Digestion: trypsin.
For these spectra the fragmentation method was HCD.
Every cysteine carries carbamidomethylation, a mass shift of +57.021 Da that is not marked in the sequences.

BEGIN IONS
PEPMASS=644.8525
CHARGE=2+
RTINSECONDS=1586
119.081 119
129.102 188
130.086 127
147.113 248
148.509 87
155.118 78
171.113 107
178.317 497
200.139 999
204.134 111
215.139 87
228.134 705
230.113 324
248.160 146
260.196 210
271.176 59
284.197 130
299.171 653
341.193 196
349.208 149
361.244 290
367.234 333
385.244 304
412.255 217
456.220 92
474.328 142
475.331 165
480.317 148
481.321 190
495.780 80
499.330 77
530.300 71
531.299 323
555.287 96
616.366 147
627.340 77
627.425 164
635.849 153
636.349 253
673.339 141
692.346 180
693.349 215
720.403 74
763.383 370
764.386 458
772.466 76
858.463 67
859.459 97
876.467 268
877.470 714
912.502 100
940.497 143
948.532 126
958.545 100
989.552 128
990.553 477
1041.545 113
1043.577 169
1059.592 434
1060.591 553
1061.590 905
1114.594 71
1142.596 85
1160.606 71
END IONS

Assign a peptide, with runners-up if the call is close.
TQTWRPGITTK - 0.99

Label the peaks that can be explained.
129.102: y1-H2O, 130.086: y1-NH3, 147.113: y1, 230.113: b2, 248.160: y2, 349.208: y3, 530.300: y9++, 616.366: y6, 635.849: precursor-H2O++, 673.339: b5, 772.466: y7, 912.502: a8, 940.497: b8, 958.545: y8, 1041.545: b9, 1059.592: y9, 1114.594: a10, 1142.596: b10
Another precursor seems to contribute: NIAIIAHVDHGK (2+), giving 204.134: y2, 228.134: b2, 299.171: b3, 341.193: y3, 412.255: b4, 456.220: y4, 555.287: y5, 692.346: y6, 763.383: y7, 876.467: y8, 989.552: y9, 1060.591: y10